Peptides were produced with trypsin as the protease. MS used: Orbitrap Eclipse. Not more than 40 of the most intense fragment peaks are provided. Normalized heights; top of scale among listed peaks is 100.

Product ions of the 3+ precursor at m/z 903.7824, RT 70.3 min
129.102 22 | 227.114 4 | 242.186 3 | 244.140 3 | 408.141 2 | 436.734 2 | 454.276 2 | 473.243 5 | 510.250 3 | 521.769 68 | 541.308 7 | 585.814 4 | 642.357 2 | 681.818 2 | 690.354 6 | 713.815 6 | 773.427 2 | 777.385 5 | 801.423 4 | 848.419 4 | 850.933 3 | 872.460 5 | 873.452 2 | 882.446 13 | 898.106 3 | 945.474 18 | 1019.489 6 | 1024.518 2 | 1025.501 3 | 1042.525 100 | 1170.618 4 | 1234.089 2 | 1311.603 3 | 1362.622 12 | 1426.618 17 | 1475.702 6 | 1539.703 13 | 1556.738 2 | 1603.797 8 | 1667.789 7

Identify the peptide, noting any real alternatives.
SRPLSPYAM[Oxidation]YEDLKPPASPSPSFR 0.99

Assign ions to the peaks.
1042.53 y(10), 521.77 y(10)++, 945.47 y(9), 1426.62 b(12), 882.45 p-CH4SO+++, 1539.70 b(13), 1362.62 b(12)-CH4SO, 1603.80 b(14)-CH4SO, 1667.79 b(14), 541.31 b(5), 1475.70 b(13)-CH4SO, 713.82 b(12)++, 1019.49 b(9), 690.35 y(6), 872.46 b(8), 777.39 y(7), 473.24 y(9)++, 848.42 y(8), 801.42 b(7), 1170.62 y(11), 227.11 b(2)-NH3, 585.81 y(11)++, 898.11 p-NH3+++, 1025.50 y(10)-NH3, 510.25 b(9)++, 244.14 b(2), 1311.60 b(11), 242.19 int(LK), 454.28 b(4), 642.36 y(12)++, 408.14 int(YED), 773.43 a(7), 436.73 b(8)++, 1024.52 y(10)-H2O